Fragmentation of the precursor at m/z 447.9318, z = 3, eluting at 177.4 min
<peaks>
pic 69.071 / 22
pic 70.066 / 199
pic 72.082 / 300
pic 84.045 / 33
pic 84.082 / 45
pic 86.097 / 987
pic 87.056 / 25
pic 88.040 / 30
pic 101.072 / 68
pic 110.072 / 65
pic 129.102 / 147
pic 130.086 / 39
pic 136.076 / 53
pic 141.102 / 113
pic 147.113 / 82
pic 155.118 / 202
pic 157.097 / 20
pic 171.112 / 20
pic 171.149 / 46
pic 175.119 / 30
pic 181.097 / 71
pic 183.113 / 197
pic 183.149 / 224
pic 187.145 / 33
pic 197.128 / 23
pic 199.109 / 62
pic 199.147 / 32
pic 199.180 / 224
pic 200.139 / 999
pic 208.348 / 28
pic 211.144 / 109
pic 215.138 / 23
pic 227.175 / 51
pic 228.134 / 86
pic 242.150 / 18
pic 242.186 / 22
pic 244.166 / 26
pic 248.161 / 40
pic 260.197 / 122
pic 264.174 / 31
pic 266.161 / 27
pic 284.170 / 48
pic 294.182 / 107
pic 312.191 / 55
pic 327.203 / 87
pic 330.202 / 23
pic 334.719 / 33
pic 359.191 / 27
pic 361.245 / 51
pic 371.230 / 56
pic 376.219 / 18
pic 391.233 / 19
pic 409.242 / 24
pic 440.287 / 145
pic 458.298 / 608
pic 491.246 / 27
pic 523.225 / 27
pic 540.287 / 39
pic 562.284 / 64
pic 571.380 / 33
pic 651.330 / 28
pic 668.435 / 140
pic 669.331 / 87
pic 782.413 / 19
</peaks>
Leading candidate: VVQLLAGVADQTK
Assignment confidence: near certain, 99%
Other candidates: none
Mods: none
Molecular formula: C59H104N16O19
Bonds covered: 7 of 12
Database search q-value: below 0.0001
From protein: EF-hand domain-containing protein (SLC25A12, A0ABI7Z6T5)
Location: 56-68
Organism: Felis catus
Observed mass: 1340.774 Da
Annotated peaks:
- y1, 147.113
- y2, 248.161
- y3, 376.219
- y4, 491.246
- y5, 562.284
- b3, 327.203
- b4, 440.287
- y1-H2O, 129.102
- y1-NH3, 130.086
- y3-NH3, 359.191
- a2, 171.149
- int. LAG, 242.150
- Imm-V, 72.082
- Imm-Q-NH3, 84.045
- Imm-K-NH3, 84.082
- Imm-L/I, 86.097
- Imm-D, 88.040
- Imm-Q, 101.072
Likely also present: NIPIPTLK/2 at m/z 448.29, with b2 228.134, y2 260.197, y3 361.245, y4 458.298, y5 571.380, y6 668.435

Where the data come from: The biological source of the sample is Felis catus. Experimental condition: material: brain tissue; health: healthy. Proteins were subjected to digestion with trypsin. MS instrument: Q Exactive HF | fragmentation: HCD.